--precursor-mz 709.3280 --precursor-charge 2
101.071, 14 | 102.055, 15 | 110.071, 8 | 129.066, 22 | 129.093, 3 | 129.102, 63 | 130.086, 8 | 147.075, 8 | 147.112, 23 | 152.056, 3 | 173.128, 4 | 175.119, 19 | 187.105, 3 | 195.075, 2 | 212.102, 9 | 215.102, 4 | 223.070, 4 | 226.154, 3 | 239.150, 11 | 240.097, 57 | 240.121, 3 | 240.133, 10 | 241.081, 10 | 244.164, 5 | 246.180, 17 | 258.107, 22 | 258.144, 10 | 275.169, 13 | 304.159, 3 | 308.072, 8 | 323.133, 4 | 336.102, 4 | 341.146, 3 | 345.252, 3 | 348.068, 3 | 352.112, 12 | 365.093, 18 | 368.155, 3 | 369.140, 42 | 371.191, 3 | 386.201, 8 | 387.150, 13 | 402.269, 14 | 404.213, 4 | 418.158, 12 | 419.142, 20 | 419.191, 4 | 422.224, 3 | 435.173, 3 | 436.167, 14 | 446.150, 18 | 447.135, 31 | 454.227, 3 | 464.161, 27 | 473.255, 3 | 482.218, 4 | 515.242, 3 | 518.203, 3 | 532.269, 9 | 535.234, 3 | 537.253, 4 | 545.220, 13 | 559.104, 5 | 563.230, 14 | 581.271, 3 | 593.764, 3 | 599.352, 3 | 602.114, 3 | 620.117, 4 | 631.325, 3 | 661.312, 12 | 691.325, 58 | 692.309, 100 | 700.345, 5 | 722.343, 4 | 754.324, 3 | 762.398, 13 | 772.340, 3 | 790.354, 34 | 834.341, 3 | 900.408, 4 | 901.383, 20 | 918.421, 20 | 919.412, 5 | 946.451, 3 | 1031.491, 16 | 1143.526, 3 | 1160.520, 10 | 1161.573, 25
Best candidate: EQELQEEQEQK, 99%
Elemental formula: C57H92N16O26
Monoisotopic mass: 1416.6369 Da
Mass error: +3.2 ppm
Share of listed intensity explained: 40%
Labelled peaks: 101.071 Imm-Q; 102.055 a1; 129.102 y1-H2O; 130.086 y1-NH3; 147.112 y1; 240.097 b2-H2O; 241.081 b2-NH3; 258.107 b2; 258.144 y2-NH3; 275.169 y2; 369.140 b3-H2O; 371.191 QEL internal; 386.201 y3-H2O; 387.150 b3; 404.213 y3; 482.218 b4-H2O; 515.242 y4-NH3; 532.269 y4; 661.312 y5; 772.340 y6-H2O; 790.354 y6; 900.408 y7-H2O; 901.383 y7-NH3; 918.421 y7; 1031.491 y8

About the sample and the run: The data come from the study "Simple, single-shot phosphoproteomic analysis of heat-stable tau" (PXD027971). Organisms in this study: Macaca mulatta and Rattus norvegicus. The sample: material: dorsolateral prefrontal cortex; time: 19.5 years of age; age group: aged, low tau phosphorylation; extract: heat-stable fraction, total lysate (unenriched). The protease here was trypsin. MS used: Q Exactive.